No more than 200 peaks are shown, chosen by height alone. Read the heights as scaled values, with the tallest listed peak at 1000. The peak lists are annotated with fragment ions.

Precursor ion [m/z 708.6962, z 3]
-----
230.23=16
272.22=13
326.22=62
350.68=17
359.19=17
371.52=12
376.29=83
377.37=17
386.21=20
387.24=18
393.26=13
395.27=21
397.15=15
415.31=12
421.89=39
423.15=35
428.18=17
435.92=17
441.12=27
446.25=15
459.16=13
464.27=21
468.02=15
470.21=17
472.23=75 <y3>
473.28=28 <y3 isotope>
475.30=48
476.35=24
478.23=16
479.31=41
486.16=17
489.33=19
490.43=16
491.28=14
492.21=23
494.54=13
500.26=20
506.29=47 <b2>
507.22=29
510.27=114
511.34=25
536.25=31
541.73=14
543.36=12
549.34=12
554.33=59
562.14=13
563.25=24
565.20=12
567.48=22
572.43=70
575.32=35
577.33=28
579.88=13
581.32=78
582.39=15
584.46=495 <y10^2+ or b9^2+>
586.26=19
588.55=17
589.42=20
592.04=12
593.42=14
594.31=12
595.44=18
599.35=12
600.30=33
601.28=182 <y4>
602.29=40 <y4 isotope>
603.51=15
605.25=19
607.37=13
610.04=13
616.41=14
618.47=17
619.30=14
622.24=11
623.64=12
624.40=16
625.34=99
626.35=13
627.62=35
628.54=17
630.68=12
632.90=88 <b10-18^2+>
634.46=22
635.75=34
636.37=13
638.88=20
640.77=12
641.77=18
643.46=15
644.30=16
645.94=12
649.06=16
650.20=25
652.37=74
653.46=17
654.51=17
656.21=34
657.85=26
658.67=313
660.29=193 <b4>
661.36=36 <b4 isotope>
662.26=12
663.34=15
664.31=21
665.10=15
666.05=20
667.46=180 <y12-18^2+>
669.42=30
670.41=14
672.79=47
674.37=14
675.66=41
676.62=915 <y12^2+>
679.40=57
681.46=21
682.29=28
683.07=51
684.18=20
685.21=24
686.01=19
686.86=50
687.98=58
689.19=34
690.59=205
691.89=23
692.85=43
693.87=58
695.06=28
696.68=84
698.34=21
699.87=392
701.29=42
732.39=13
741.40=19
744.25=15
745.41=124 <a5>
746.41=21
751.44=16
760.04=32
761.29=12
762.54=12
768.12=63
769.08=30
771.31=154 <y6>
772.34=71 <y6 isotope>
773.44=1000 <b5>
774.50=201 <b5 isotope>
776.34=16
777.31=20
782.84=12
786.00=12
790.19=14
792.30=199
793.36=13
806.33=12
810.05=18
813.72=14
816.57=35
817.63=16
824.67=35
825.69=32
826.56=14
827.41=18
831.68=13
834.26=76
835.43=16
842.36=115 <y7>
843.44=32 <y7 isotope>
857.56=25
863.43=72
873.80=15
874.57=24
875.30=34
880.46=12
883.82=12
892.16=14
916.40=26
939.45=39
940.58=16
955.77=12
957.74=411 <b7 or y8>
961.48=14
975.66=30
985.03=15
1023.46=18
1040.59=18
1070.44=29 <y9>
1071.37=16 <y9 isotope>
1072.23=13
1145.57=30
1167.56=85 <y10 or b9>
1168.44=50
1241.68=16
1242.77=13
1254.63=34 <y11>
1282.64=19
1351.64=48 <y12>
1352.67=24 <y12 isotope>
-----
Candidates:
- [+229.1629]-EFPGIPSPLDAAVEC[+57.0215]HR [99%]
Chemical formula: C91[13C]4H147N24[15N]O28S; Calculated monoisotopic mass: 2123.0673 Da; Error: -0.2 ppm; Explained intensity: 46%; Bond coverage: 9 of 16; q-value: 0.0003; Taxon: Homo sapiens; Observed mass: 2123.067 Da; Cleavage: one end was not made by the enzyme; Residues the ladder does not order: E1-F2, P3-G4, S7-P8, L9-D10, A12-V13, C15-R17

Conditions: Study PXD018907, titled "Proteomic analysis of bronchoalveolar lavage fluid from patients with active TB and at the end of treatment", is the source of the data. Taxonomy: Homo sapiens. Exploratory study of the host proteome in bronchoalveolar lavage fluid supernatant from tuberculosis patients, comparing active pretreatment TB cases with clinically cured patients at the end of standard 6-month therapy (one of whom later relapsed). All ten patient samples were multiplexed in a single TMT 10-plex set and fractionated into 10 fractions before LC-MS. Conditions of this sample: material: bronchoalveolar lavage fluid supernatant; mixed groups: active TB pretreatment and end of treatment in one TMT set; extract: albumin and IgG depleted, C18 StageTip fractionated peptides; fraction: fraction 3. The protease used was trypsin. Fragmentation by CID; spectra measured on Orbitrap Fusion Lumos. The fragment scans are low resolution (about ±0.5 m/z).